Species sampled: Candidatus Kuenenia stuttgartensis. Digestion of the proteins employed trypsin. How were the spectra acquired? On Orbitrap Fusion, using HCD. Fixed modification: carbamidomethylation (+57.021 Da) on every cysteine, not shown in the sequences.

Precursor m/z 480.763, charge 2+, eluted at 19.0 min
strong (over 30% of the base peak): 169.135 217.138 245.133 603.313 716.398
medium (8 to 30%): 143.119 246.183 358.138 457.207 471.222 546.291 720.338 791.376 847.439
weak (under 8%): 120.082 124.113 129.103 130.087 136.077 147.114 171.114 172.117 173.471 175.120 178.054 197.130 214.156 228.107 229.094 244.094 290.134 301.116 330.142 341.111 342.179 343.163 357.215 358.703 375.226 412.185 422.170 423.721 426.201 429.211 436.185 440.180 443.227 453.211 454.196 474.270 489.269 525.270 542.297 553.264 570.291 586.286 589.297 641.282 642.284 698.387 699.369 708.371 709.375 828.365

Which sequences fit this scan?
#1 LMIGGNEVK [high, 99%]

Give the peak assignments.
ion	m/z
y1-H2O	129.103
y1-NH3	130.087
internal-IG-CO	143.119
y1	147.114
internal-IG	171.114
a2	217.138
internal-GGN	229.094
internal-NE	244.094
b2	245.133
y2	246.183
internal-GNE	301.116
internal-IGGN	342.179
internal-NEV	343.163
y3-H2O	357.215
internal-GGNE	358.138
y7^2+	358.703
y3	375.226
y4	489.269
y5	546.291
y6-NH3	586.286
y6	603.313
y7-H2O	698.387
y7-NH3	699.369
y7	716.398
y8	847.439

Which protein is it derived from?
Bifunctional protein FolD (folD, Q1Q648, Kuenenia stuttgartiensis), residues 131 to 139.

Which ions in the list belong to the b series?
b2.

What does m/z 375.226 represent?
Identity of m/z 375.226: y3 - the last 3 residues (EVK), charge 1+.